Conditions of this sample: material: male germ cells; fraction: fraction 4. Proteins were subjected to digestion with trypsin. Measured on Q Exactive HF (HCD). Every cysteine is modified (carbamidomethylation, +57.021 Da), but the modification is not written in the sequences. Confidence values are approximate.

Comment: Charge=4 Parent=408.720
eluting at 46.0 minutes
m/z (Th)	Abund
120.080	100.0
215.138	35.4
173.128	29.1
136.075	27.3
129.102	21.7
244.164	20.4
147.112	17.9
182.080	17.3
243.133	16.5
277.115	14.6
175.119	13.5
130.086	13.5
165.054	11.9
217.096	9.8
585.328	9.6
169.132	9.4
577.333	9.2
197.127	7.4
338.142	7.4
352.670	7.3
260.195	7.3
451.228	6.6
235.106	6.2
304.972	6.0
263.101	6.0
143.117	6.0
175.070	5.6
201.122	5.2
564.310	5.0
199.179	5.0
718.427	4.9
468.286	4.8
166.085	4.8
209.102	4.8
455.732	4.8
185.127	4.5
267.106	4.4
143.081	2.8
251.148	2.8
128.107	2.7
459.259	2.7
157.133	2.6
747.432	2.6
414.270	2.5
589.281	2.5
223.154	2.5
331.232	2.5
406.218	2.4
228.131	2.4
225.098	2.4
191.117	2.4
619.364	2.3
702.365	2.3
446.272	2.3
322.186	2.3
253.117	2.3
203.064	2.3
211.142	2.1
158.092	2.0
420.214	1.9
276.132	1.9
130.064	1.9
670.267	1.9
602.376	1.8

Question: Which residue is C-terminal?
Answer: Lysine, symbol K.

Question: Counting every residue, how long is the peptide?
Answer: It has 15 residues.

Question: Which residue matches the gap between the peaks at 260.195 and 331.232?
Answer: Measured gap 71.037 versus residue mass 71.037: a match to alanine (A).

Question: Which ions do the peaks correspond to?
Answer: [(147.11, "y1 +K"), (260.20, "y2 +L"), (331.23, "y3 +A"), (468.29, "y4 +H"), (718.43, "y6 +HI"), (585.33, "y11++"), (263.10, "b2 +FD"), (129.10, "y1-H2O"), (130.09, "y1-NH3"), (235.11, "a2"), (228.13, "int(IGG)"), (322.19, "int(IHA)"), (120.08, "imm F")]

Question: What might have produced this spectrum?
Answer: FDSIGGLSHHIHALK
How sure: confident
Next best: nothing close

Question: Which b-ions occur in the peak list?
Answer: b2.

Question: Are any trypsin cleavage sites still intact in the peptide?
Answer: Missed sites: 0.

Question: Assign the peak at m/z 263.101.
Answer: The signal at m/z 263.101 corresponds to b2, namely the first 2 residues (FD), charge 1+.

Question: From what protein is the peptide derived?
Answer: ATPase family, AAA domain containing 2B (Atad2b, E9Q166), residues 398 to 412.